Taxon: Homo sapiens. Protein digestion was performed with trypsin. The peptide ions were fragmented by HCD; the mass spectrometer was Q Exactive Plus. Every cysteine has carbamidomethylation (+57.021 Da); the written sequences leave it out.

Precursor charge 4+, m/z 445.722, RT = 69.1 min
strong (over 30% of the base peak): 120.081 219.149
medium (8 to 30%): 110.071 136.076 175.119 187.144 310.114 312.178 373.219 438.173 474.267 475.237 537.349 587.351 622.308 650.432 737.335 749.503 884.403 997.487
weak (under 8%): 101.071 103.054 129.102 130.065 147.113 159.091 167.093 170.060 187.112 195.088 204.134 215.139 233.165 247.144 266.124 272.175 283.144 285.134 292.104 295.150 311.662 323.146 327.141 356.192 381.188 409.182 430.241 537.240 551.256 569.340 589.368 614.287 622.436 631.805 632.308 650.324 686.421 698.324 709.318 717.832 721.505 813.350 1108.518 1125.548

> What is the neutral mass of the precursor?
The expression (m/z − 1.00728) × 4 evaluates to 1778.859 Da.

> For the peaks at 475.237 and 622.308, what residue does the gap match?
Gap of 147.071 observed, consistent with residue mass 147.068 for phenylalanine (F).

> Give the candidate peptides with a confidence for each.
#1 VFVDGHQLFDFYHR	firm, 99%

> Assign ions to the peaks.
y1 175.119, y2 312.178, y3 475.237, y4 622.308, y5 737.335, y6 884.403, y7 997.487, y8 1125.548, y9(2+) 631.805, y11(2+) 717.832, b2 247.144, y2-NH3 295.150, y8-NH3 1108.518, y11-NH3(2+) 709.318, a2 219.149, int(GH-CO) 167.093, int(GH) 195.088, int(HQ) 266.124, int(DGH) 310.114, int(GHQ) 323.146, int(VDGH) 409.182, int(DGHQ) 438.173, immonium Q 101.071, immonium H 110.071, immonium F 120.081, immonium Y 136.076, y9(2+) iso1 632.308

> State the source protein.
Galectin-related protein (LGALSL, Q3ZCW2), residues 137 to 150.

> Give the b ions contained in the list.
b2.

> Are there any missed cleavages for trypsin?
No site was missed.

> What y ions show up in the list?
y1, y2, y3, y4, y5, y6, y7, y8, y9 and y11.